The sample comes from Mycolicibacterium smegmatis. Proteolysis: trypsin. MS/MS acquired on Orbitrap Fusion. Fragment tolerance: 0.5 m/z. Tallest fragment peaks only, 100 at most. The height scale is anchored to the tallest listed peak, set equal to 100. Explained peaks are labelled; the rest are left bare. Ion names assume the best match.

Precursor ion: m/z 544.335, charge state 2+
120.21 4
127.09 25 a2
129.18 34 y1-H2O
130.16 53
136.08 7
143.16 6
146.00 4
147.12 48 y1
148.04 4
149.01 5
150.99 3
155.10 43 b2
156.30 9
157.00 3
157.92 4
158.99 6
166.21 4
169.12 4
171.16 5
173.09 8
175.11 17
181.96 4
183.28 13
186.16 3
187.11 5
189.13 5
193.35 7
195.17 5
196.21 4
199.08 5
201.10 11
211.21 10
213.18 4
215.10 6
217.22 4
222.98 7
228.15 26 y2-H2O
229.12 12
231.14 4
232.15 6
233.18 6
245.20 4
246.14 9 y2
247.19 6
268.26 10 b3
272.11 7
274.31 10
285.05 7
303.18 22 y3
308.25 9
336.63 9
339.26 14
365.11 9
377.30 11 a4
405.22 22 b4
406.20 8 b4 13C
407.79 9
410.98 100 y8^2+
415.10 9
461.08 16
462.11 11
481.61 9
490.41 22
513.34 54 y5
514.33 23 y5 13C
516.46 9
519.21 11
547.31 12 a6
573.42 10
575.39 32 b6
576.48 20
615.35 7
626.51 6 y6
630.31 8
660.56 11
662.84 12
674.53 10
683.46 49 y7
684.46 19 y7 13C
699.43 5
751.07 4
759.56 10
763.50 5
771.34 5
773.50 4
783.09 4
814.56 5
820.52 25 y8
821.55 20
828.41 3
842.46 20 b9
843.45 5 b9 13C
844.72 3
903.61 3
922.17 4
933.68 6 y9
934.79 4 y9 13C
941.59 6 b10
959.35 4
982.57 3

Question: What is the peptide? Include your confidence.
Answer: GPLHGIPLGVK
Confidence in the match: 0.99
Lower-ranked matches: n/a

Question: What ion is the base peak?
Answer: The peak at m/z 410.98 belongs to y8^2+, i.e. the last 8 residues (HGIPLGVK), charge 2+.

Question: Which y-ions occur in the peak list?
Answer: y1, y2, y3, y5, y6, y7, y8 and y9.

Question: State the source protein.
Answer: Amidase (amiD, I7FF89), residues 69 to 79.

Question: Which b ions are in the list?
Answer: b2, b3, b4, b6, b9 and b10.